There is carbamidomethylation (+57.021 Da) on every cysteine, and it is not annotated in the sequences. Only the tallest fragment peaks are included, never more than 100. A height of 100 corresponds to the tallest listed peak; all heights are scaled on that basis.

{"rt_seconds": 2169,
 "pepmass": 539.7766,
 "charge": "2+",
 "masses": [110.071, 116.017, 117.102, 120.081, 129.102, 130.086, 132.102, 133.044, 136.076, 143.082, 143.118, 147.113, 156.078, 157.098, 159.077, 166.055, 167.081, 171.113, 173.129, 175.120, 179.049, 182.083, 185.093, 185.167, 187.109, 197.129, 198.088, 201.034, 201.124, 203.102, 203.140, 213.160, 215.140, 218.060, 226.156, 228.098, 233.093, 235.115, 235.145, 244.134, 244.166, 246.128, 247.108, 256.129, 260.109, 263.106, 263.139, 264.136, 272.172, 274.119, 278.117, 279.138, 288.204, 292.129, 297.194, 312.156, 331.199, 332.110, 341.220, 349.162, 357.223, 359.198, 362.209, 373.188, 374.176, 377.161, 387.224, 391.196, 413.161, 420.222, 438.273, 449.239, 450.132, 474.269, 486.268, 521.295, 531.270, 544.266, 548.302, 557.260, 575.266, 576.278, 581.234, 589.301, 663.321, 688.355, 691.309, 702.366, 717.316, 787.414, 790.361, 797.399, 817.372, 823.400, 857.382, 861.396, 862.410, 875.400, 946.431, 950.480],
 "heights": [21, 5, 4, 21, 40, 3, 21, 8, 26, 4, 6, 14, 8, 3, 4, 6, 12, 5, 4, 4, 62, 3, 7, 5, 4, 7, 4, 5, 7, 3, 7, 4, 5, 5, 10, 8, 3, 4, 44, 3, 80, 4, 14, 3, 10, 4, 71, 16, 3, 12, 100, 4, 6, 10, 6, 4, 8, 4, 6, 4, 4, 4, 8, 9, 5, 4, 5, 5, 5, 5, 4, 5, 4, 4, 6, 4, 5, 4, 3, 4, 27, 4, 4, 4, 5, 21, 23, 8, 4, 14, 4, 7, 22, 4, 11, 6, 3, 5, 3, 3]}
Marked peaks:
147.113 → y1 +K
244.166 → y2 +P
359.198 → y3 +D
575.266 → y5 +SE
688.355 → y6 +I
787.414 → y7 +V
950.480 → y8 +Y
292.129 → b2 +QY
391.196 → b3 +V
129.102 → y1-H2O
130.086 → y1-NH3
226.156 → y2-H2O
557.260 → y5-H2O
274.119 → b2-H2O
373.188 → b3-H2O
374.176 → b3-NH3
486.268 → b4-H2O
817.372 → b7-H2O
264.136 → a2
332.110 → int(SED)
136.076 → Y immonium
Candidates:
- QYVISEDPK (very high)
Modifications: none
Elemental formula: C48H75N11O17
Calculated monoisotopic mass: 1077.5342 Da
Matched intensity: 32%
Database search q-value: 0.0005
Protein match: Vitellogenin 2 (vtg2, Q1MTC4)
Position in protein: 165-173
Species: Danio rerio
Observed mass: 1077.539 Da
Termini: one end was not made by the enzyme

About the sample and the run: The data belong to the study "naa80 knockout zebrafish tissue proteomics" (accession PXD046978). Organism(s): Danio rerio. Zebrafish carrying CRISPR knockout alleles of naa80, the actin N-terminal acetyltransferase, were used to test whether Naa80 acetylates actins in vivo. Skeletal muscle, heart and gut from wild-type, heterozygous and homozygous (two allele) adult fish were analysed by shotgun proteomics to read actin N-terminal acetylation status. Recorded for this sample: material: gut; genotype: wild type. enzyme=trypsin. Tandem mass spectra were obtained on Orbitrap Exploris 480 by means of HCD fragmentation.